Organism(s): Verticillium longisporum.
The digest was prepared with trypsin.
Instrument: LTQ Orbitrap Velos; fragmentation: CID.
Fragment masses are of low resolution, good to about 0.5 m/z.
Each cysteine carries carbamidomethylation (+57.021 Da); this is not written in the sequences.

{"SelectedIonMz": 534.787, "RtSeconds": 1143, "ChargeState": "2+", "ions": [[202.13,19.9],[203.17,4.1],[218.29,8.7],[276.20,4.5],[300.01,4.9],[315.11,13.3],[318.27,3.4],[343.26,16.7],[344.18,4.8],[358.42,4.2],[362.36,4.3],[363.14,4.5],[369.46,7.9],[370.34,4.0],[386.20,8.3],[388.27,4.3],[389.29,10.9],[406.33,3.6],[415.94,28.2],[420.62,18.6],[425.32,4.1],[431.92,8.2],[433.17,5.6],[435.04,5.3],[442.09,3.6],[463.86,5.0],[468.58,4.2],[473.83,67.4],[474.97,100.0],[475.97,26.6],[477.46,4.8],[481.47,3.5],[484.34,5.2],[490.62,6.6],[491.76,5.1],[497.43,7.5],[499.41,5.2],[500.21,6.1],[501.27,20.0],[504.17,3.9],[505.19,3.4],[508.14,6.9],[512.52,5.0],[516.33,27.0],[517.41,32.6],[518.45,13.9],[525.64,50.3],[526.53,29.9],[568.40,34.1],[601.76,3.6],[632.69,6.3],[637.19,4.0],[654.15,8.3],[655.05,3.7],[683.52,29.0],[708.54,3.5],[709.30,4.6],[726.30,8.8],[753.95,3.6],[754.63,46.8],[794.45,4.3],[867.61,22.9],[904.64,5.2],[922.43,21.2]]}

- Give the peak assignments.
  y3 (343.26), y5 (568.40), y6 (683.52), y7 (754.63), y8 (867.61), b2 (202.13), b3 (315.11), b4 (386.20), b5 (501.27), b7 (726.30), b9 (922.43), b5-NH3 (484.34), b7-NH3 (709.30), prec-H2O++ (525.64)

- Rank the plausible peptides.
  #1 SNLADPQPVK | high, 99%